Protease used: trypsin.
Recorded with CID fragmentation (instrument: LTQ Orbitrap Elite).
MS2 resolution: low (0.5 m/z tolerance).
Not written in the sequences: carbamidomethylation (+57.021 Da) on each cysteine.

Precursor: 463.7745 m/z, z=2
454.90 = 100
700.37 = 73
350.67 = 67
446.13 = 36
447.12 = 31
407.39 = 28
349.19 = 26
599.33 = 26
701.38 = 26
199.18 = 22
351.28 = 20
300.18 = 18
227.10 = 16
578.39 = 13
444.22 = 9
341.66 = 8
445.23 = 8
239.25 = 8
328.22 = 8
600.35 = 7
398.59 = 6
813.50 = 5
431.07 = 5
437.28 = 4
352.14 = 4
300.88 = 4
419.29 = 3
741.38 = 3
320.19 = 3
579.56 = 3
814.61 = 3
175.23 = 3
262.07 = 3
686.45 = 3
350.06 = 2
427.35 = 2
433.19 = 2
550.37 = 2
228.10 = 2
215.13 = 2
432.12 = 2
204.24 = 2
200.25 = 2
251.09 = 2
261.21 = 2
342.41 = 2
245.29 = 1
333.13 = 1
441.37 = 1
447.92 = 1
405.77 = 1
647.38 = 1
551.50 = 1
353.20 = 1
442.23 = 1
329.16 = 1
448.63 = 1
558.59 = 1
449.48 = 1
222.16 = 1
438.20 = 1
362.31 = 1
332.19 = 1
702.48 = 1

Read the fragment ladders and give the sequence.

At charge 2+, a precursor m/z of 463.7745 gives a neutral mass of 925.534 Da.

y series read C-terminus first; origin at water plus a proton (19.018):
y1 175.23: +156.21 = R
y2 262.07: +86.84 = S
y3 349.19: +87.12 = S
y5 599.33: +250.14 = possibly H + L/I, or S + Y (order not shown)
y6 700.37: +101.04 = T
y7 813.50: +113.13 = L/I
Intact peptide (MH+) less the final y ion: 113.04 = L/I

b ladder from the N-terminus, baseline proton = 1.007:
b2 227.10: +226.09 = possibly E + P, or L/I + L/I (order not shown)
b3 328.22: +101.12 = T
b5 578.39: +250.17 = possibly H + L/I, or S + Y (order not shown)
Final b -> MH+ less water: 330.14 = residues not identified by this step

Combined: LLT{250.17}SSR. These steps give only the mass of each gap. Leu and Ile weigh the same, so both are written L.

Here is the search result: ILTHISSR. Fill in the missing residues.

250.17 = HI (calculated 250.143)
Total: 925.535 Da calculated, 925.534 Da from the precursor.

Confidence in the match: firm, 99%
Peaks accounted for:
454.90	parent-H2O^2
700.37	y6
350.67	y6^2
407.39	y7^2
349.19	y3
599.33	y5
701.38	y6 iso1
199.18	a2
300.18	a3
227.10	b2
578.39	b5
444.22	y4-H2O
341.66	y6-H2O^2
328.22	b3
600.35	y5 iso1
813.50	y7
437.28	a4
579.56	b5 iso1
814.61	y7 iso1
175.23	y1
262.07	y2
350.06	y3 iso1
550.37	a5